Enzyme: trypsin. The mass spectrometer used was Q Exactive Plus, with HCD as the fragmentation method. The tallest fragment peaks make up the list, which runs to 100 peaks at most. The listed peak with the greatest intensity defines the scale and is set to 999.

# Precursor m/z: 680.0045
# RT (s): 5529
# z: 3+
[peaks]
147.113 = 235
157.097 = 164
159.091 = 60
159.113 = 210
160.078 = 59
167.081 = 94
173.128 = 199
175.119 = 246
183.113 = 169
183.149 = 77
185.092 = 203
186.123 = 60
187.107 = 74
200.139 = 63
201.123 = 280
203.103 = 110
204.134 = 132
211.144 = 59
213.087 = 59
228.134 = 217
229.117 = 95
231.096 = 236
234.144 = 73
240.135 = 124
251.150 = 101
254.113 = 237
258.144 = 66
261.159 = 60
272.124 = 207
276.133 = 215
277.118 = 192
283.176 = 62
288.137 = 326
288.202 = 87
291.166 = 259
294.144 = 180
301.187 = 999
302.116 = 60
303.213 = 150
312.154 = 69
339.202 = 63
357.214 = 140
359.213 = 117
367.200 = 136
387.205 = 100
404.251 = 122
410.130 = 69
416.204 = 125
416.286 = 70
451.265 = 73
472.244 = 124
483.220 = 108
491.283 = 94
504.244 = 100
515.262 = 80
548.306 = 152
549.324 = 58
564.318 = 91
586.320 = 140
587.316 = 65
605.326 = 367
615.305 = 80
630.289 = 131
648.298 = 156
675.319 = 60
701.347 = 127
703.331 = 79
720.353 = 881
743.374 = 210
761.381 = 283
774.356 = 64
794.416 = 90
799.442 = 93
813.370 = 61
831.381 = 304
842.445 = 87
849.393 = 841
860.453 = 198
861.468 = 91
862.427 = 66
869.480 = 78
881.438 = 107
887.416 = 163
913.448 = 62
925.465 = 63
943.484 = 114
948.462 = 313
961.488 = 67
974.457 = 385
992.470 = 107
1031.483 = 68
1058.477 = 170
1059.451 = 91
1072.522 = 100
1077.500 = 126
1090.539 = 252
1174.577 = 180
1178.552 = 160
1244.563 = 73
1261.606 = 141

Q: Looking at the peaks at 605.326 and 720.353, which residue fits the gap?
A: Taking the difference yields 115.027, in agreement with asparagine (N) with deamidation, residue mass 115.027.

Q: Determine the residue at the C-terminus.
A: Residue: lysine (K).

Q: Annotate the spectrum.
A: 147.113 is y1 +K; 234.144 is y2 +S; 291.166 is y3 +G; 404.251 is y4 +L; 491.283 is y5 +S; 548.306 is y6 +G; 605.326 is y7 +G; 720.353 is y8 +N[Deamidated]; 849.393 is y9 +E; 948.462 is y10 +V; 1077.500 is y11 +E; 1178.552 is y12 +T; 862.427 is y17++; 258.144 is b2 +EK; 648.298 is b6; 761.381 is b7 +L; 860.453 is b8 +V; 961.488 is b9 +T; 1090.539 is b10 +E; 774.356 is b15++; 587.316 is y7-H2O; 703.331 is y8-NH3; 831.381 is y9-H2O; 240.135 is b2-H2O; 185.092 is b4-NH3++; 483.220 is b5-H2O; 630.289 is b6-H2O; 743.374 is b7-H2O; 842.445 is b8-H2O; 943.484 is b9-H2O; 472.244 is b9-H2O++; 1072.522 is b10-H2O; 173.128 is internal VT-CO; 183.113 is internal VT-H2O; 186.123 is internal KG; 201.123 is internal VT; 203.103 is internal TE-CO; 213.087 is internal TE-H2O; 229.117 is internal EV; 231.096 is internal TE; 261.159 is internal FL

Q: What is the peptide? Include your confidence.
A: EKGADFLVTEVEN[Deamidated]GGSLGSK, probability 0.99

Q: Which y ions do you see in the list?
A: y1, y2, y3, y4, y5, y6, y7, y8, y9, y10, y11, y12 and y17.